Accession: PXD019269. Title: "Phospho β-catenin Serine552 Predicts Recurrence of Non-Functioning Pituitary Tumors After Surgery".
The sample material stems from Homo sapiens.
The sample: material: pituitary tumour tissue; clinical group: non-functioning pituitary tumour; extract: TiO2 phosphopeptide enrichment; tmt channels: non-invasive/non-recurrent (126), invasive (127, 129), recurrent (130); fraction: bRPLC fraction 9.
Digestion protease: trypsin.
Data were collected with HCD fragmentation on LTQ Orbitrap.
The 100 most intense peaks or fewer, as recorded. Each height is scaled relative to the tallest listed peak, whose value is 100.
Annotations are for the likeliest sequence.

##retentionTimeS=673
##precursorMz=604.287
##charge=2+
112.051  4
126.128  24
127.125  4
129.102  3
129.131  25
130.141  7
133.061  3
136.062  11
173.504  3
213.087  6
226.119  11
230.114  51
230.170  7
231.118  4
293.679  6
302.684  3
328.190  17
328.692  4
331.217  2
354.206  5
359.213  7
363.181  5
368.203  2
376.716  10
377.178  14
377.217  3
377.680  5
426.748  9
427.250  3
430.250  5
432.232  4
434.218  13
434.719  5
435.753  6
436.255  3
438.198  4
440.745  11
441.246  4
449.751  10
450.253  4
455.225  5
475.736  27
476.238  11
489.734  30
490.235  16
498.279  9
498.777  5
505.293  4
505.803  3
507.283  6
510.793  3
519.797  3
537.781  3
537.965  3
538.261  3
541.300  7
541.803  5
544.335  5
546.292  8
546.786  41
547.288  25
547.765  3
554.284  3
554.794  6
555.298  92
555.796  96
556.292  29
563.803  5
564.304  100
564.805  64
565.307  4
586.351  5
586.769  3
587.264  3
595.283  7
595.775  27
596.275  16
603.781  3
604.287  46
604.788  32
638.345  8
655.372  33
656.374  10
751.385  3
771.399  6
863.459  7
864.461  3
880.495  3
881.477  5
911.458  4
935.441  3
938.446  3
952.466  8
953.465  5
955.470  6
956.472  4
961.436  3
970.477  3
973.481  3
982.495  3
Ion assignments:
| m/z | ion |
|---|---|
| 133.061 | y1 +N |
| 230.114 | y2 +P |
| 455.225 | y4 +PQ |
| 359.213 | b1 +(+229.16)-E |
| 430.250 | b2 +A |
| 586.351 | b3 +R |
| 377.178 | b4++ +S(+79.97) |
| 489.734 | b6++ +PQ |
| 538.261 | b7++ +P |
| 213.087 | y2-NH3 |
| 438.198 | y4-NH3 |
| 751.385 | y7-H3PO4 |
| 655.372 | b4-H3PO4 |
| 328.190 | b4-H3PO4++ |
| 376.716 | b5-H3PO4++ |
| 961.436 | b6-NH3 |
| 440.745 | b6-H3PO4++ |
| 331.217 | a1 |
| 555.298 | p-H3PO4++ |
| 595.283 | p-H2O++ |
| 595.775 | p-NH3++ |
| 604.287 | p++ |
| 230.170 | cleaved tag |
| 126.128 | reporter ion |
| 127.125 | reporter ion |
| 129.131 | reporter ion |
| 130.141 | reporter ion |
| 231.118 | y2 M+1 |
| 328.692 | b4-H3PO4++ M+1 |
| 377.217 | b5-H3PO4++ M+1 |
| 377.680 | b4++ M+1 |
| 441.246 | b6-H3PO4++ M+1 |
| 490.235 | b6++ M+1 |
| 555.796 | p-H3PO4++ M+1 |
| 556.292 | p-H3PO4++ M+2 |
| 596.275 | p-NH3++ M+1 |
| 604.788 | p++ M+1 |
| 656.374 | b4-H3PO4 M+1 |
Sequences that fit:
* (+229.16)-EARS(+79.97)PQPN (confident, 99%)
Elemental formula: C44[13C]4H80N14[15N]O19P
Share of listed intensity explained: 55%
Backbone bonds with an ion: 6 of 7
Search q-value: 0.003
Protein: Serine/arginine repetitive matrix protein 1 (SRRM1, Q8IYB3)
Termini: one end was not made by the enzyme
Stretches of unproven order: P5-Q6